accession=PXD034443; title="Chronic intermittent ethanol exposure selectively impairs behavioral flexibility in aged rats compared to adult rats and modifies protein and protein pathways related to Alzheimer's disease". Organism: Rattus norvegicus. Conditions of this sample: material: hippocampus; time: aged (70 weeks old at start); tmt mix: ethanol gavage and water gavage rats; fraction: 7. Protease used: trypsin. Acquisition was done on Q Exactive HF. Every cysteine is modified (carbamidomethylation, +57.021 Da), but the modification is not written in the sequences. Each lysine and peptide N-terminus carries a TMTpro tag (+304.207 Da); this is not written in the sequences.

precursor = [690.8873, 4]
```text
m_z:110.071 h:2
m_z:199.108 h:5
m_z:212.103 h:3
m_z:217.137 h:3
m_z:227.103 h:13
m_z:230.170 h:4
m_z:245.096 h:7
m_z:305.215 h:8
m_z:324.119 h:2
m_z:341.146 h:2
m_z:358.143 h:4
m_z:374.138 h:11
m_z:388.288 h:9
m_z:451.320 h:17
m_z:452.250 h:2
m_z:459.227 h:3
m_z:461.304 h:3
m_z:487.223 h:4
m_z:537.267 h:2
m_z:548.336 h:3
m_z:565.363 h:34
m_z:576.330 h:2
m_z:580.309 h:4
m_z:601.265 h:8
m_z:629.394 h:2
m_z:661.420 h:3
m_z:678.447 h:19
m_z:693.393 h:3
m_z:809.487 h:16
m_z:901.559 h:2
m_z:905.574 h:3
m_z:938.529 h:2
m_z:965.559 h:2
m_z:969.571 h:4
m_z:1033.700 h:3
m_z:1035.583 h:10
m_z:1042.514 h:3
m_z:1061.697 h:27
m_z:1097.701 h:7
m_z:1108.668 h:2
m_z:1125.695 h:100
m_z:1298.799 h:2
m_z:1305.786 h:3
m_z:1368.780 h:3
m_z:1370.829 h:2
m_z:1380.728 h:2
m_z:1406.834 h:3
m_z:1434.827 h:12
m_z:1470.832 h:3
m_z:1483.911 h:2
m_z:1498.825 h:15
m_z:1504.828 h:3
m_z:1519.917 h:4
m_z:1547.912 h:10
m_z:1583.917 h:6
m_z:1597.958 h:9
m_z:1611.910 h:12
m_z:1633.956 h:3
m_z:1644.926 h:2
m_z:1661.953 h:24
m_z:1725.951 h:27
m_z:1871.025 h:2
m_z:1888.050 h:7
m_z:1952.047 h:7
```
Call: M[Oxidation]QLKPM[Oxidation]EINPEMLNK [secure, 99%]
Modified residues: oxidation on M1 and oxidation on M6
Chemical formula: C102[13C]21H209N23[15N]6O34S3
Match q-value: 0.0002
From protein: Ubiquitin carboxyl-terminal hydrolase isozyme L1 (Uchl1, Q00981)
Position in protein: 1-15
Neutral mass: 2759.520 Da
Order taken from the database: P5-E7
Peak identities:
```text
m_z:110.071 h:2 label:?
m_z:199.108 h:5 label:int PE-CO
m_z:212.103 h:3 label:int NP
m_z:217.137 h:3 label:?
m_z:227.103 h:13 label:int PE
m_z:230.170 h:4 label:?
m_z:245.096 h:7 label:int PM[Oxidation]
m_z:305.215 h:8 label:intact tag
m_z:324.119 h:2 label:?
m_z:341.146 h:2 label:int NPE
m_z:358.143 h:4 label:int PEM
m_z:374.138 h:11 label:int PM[Oxidation]E
m_z:388.288 h:9 label:?
m_z:451.320 h:17 label:y1+
m_z:452.250 h:2 label:b1+
m_z:459.227 h:3 label:?
m_z:461.304 h:3 label:?
m_z:487.223 h:4 label:int PM[Oxidation]EI
m_z:537.267 h:2 label:?
m_z:548.336 h:3 label:y2-NH3+
m_z:565.363 h:34 label:y2+
m_z:576.330 h:2 label:?
m_z:580.309 h:4 label:b2+
m_z:601.265 h:8 label:int PM[Oxidation]EIN
m_z:629.394 h:2 label:b3-CH4SO+
m_z:661.420 h:3 label:y3-NH3+
m_z:678.447 h:19 label:y3+
m_z:693.393 h:3 label:b3+
m_z:809.487 h:16 label:y4+
m_z:901.559 h:2 label:?
m_z:905.574 h:3 label:?
m_z:938.529 h:2 label:y5+
m_z:965.559 h:2 label:?
m_z:969.571 h:4 label:?
m_z:1033.700 h:3 label:?
m_z:1035.583 h:10 label:y6+
m_z:1042.514 h:3 label:?
m_z:1061.697 h:27 label:b4-CH4SO+
m_z:1097.701 h:7 label:a4+
m_z:1108.668 h:2 label:b4-NH3+
m_z:1125.695 h:100 label:b4+
m_z:1298.799 h:2 label:?
m_z:1305.786 h:3 label:b6-CH4SO+
m_z:1368.780 h:3 label:?
m_z:1370.829 h:2 label:?
m_z:1380.728 h:2 label:?
m_z:1406.834 h:3 label:?
m_z:1434.827 h:12 label:b7-CH4SO+
m_z:1470.832 h:3 label:a7+
m_z:1483.911 h:2 label:?
m_z:1498.825 h:15 label:b7+
m_z:1504.828 h:3 label:?
m_z:1519.917 h:4 label:?
m_z:1547.912 h:10 label:b8-CH4SO+
m_z:1583.917 h:6 label:a8+
m_z:1597.958 h:9 label:?
m_z:1611.910 h:12 label:b8+
m_z:1633.956 h:3 label:?
m_z:1644.926 h:2 label:?
m_z:1661.953 h:24 label:b9-CH4SO+
m_z:1725.951 h:27 label:b9+
m_z:1871.025 h:2 label:?
m_z:1888.050 h:7 label:b11-CH4SO+
m_z:1952.047 h:7 label:b11+
```